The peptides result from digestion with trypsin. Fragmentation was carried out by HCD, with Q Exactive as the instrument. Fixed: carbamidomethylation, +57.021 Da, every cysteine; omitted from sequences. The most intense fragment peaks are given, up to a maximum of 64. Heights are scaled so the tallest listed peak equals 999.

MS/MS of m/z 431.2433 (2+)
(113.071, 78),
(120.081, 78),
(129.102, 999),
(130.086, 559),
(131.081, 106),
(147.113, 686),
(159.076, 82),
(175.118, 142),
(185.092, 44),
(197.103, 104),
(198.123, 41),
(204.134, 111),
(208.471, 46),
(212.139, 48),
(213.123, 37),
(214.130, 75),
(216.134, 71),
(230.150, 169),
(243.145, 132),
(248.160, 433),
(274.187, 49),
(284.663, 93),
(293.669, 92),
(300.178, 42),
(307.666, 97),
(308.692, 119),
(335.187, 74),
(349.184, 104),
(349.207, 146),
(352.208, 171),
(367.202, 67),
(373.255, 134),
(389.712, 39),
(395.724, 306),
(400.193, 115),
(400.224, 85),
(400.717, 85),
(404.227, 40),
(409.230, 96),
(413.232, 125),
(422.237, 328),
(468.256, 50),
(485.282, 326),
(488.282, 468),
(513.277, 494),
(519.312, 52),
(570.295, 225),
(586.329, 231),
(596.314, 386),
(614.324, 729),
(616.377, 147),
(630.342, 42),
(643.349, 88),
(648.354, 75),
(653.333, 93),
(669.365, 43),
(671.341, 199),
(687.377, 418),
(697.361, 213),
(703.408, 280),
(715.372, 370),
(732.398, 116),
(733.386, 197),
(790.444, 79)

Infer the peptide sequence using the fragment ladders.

With m/z 431.2433 and charge 2+, the precursor has a neutral mass of 860.472 Da.

The y ions, taken from the C-terminus, build up from water plus a proton (19.018):
y1 147.113: +128.095 = K
y2 248.160: +101.047 = T
y3 349.207: +101.047 = T
y5 519.312: +170.105 = possibly A + V, or G + L/I
y6 648.354: +129.042 = E
How far from the last y ion to MH+? 213.13 = possibly G + R, or N + V

b ladder from the N-terminus, baseline proton = 1.007:
b2 214.130: +213.123 = possibly G + R, or N + V
b ion 400.193: +186.063 = possibly W, or A + D, or E + G
b ion 513.277: +113.084 = L/I
b ion 614.324: +101.047 = T
b ion 715.372: +101.048 = T
Whole peptide (MH+, less water) minus the last b ion: 128.10 = K

Across the two ladders, b 400.193 to the complement of y 519.312: 57.02 = G

That gives <213.123>EGLTTK; these steps do not settle the rest. Any L could be I.

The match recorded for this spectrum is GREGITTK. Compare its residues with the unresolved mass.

213.123: GR, 213.123 by calculation
Whole peptide: calculated 860.472 Da, measured 860.472.

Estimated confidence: 0.99
Ions assigned: {"147.113": "y1", "248.160": "y2", "349.207": "y3", "519.312": "y5", "648.354": "y6", "214.130": "b2", "400.193": "b4", "513.277": "b5", "614.324": "b6", "307.666": "b6(2+)", "715.372": "b7", "129.102": "y1-H2O", "130.086": "y1-NH3", "230.150": "y2-H2O", "630.342": "y6-H2O", "197.103": "b2-NH3", "596.314": "b6-H2O", "697.361": "b7-H2O", "349.184": "b7-H2O(2+)", "485.282": "a5", "586.329": "a6", "687.377": "a7", "422.237": "p-H2O(2+)"}